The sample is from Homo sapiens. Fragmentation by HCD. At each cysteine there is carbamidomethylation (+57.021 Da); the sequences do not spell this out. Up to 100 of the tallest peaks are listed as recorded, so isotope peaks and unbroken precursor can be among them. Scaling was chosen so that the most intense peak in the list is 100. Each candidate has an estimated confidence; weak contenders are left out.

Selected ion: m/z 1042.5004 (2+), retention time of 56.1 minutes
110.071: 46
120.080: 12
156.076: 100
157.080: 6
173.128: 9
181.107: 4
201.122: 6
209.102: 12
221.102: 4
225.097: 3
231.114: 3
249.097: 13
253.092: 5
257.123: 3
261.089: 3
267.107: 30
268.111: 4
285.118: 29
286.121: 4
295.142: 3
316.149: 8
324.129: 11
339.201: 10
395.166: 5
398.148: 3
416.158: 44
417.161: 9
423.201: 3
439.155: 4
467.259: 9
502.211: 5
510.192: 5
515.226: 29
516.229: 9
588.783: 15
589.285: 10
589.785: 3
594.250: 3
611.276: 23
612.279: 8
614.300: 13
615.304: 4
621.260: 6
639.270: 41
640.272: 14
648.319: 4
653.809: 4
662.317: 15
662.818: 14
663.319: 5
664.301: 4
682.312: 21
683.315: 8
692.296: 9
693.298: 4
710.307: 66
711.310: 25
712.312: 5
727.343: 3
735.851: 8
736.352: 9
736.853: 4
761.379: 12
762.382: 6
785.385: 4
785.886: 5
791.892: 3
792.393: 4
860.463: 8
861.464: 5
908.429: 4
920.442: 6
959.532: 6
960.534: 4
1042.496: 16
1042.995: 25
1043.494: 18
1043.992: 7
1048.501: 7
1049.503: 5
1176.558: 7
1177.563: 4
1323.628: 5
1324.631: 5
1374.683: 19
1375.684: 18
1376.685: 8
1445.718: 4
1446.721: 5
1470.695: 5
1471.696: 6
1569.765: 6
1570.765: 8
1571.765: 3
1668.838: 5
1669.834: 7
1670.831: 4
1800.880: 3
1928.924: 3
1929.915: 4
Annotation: [(156.076, "y1 +H"), (285.118, "y2 +E"), (416.158, "y3 +M"), (515.226, "y4 +V"), (614.300, "y5 +V"), (908.429, "y7 +FF"), (1374.683, "y11"), (1445.718, "y12 +A"), (791.892, "y13++ +H"), (201.122, "b2 +SL"), (316.149, "b3 +D"), (502.211, "b5 +AD"), (639.270, "b6 +H"), (710.307, "b7 +A"), (920.442, "b9 +PL"), (1048.501, "b10 +Q"), (1176.558, "b11 +Q"), (588.783, "b11++"), (1323.628, "b12 +F"), (662.317, "b12++"), (1470.695, "b13 +F"), (735.851, "b13++"), (1569.765, "b14 +V"), (785.385, "b14++"), (1668.838, "b15 +V"), (1928.924, "b17 +ME"), (267.107, "y2-H2O"), (398.148, "y3-H2O"), (621.260, "b6-H2O"), (692.296, "b7-H2O"), (653.809, "b12-NH3++"), (727.343, "b13-NH3++"), (173.128, "a2"), (611.276, "a6"), (682.312, "a7"), (1042.496, "prec++"), (181.107, "HA-CO internal"), (209.102, "HA internal"), (225.097, "DH-CO internal"), (231.114, "VM internal"), (253.092, "DH internal"), (257.123, "QQ internal"), (261.089, "ME internal"), (295.142, "FF internal"), (324.129, "ADH internal"), (339.201, "PLQ internal"), (395.166, "ADHA internal"), (423.201, "QFF internal"), (439.155, "DADH internal"), (467.259, "PLQQ internal"), (110.071, "immonium H"), (120.080, "immonium F"), (157.080, "y1 isotope"), (268.111, "y2-H2O isotope"), (286.121, "y2 isotope"), (417.161, "y3 isotope"), (516.229, "y4 isotope"), (589.285, "b11++ isotope"), (589.785, "b11++ 2nd isotope"), (612.279, "a6 isotope"), (615.304, "y5 isotope"), (640.272, "b6 isotope"), (662.818, "b12++ isotope"), (663.319, "b12++ 2nd isotope"), (683.315, "a7 isotope"), (693.298, "b7-H2O isotope"), (711.310, "b7 isotope"), (712.312, "b7 2nd isotope"), (736.352, "b13++ isotope"), (736.853, "b13++ 2nd isotope"), (785.886, "b14++ isotope"), (792.393, "y13++ isotope"), (1042.995, "prec++ isotope"), (1043.494, "prec++ 2nd isotope"), (1043.992, "prec++ 3rd isotope"), (1049.503, "b10 isotope"), (1177.563, "b11 isotope"), (1324.631, "b12 isotope"), (1375.684, "y11 isotope"), (1376.685, "y11 2nd isotope"), (1446.721, "y12 isotope"), (1471.696, "b13 isotope"), (1570.765, "b14 isotope"), (1571.765, "b14 2nd isotope"), (1669.834, "b15 isotope"), (1670.831, "b15 2nd isotope"), (1929.915, "b17 isotope")]
Match: SLDADHAPLQQFFVVMEH
Certainty: 99%
Molecular formula: C94H138N24O28S
Monoisotopic mass: 2082.9833 Da
Precursor error: +1.4 ppm
Protein's organism: Homo sapiens
Measured neutral mass: 2082.986 Da
Order taken from the database: S1-L2, A4-D5, P8-L9